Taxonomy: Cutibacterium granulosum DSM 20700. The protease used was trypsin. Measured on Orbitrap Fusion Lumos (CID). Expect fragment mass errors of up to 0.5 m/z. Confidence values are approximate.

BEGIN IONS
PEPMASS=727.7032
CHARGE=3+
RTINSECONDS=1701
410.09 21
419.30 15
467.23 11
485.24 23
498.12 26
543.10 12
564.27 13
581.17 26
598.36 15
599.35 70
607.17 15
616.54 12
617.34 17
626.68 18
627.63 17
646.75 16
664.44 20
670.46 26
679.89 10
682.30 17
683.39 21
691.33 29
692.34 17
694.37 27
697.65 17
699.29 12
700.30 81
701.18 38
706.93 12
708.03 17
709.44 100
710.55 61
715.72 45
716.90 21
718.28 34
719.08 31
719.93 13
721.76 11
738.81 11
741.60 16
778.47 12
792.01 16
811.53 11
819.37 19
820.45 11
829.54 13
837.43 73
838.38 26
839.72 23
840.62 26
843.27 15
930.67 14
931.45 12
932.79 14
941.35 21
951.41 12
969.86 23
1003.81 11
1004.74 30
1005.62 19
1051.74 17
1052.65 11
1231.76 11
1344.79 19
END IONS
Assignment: ATAGSDGKLESITLHTTGHER
Confidence: confident, 99%
Close rivals: n/a
Formula: C90H149N29O34
Error: +2.6 ppm
Matched intensity: 43%
Bonds covered: 9 of 20
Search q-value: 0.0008
Precursor neutral mass: 2180.088 Da
Termini: one end was not made by the enzyme
Annotation: {"y4": 498.12, "y5": 599.35, "y6": 700.30, "y7": 837.43, "y7++": 419.30, "y12++": 691.33, "y14++": 811.53, "y17++": 941.35, "y18++": 969.86, "b13": 1231.76, "b13++": 616.54, "b14": 1344.79, "b15++": 741.60, "b16++": 792.01, "y7-H2O": 819.37, "b6-H2O": 485.24, "b18+++ or y5-H2O": 581.17, "y11++ or b19+++": 626.68, "y19+++ or b8-H2O": 670.46, "b19-H2O++ or b10": 930.67, "p-H2O+++": 721.76, "y6 isotope": 701.18, "y7-H2O isotope": 820.45, "y7 isotope": 838.38}